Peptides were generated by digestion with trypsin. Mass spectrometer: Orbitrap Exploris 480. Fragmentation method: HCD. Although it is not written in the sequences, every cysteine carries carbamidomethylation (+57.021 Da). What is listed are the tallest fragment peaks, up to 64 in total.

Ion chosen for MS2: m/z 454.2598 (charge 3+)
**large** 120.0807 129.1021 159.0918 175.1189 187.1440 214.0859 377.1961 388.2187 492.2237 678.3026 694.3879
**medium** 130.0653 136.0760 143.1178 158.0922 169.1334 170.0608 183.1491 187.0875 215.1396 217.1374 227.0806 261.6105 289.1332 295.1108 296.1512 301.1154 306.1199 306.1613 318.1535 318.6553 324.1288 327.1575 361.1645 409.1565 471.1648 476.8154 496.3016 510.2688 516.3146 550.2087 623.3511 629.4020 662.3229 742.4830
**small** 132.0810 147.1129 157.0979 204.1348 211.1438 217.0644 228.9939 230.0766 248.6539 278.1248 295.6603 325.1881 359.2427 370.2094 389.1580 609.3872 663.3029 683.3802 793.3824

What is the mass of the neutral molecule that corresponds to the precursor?
The expression (m/z − 1.00728) × 3 evaluates to 1359.758 Da.

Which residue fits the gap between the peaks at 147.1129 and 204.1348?
The residue matching the gap of 57.0219 is glycine (G), residue mass 57.0215.

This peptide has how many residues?
Residues: 12.

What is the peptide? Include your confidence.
{"FM[Oxidation]NPILLKPSGK": "very strong, 99%"}

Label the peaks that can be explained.
120.08 [immonium F]; 129.10 [y1-18]; 388.22 [y4]; 742.48 [y7]; 629.40 [y6]; 409.16 [b3]; 516.31 [y5]; 476.82 [y9^2]; 295.11 [b2]; 204.13 [y2]; 147.11 [y1]; 325.19 [NPI internal]; 370.21 [y4-18]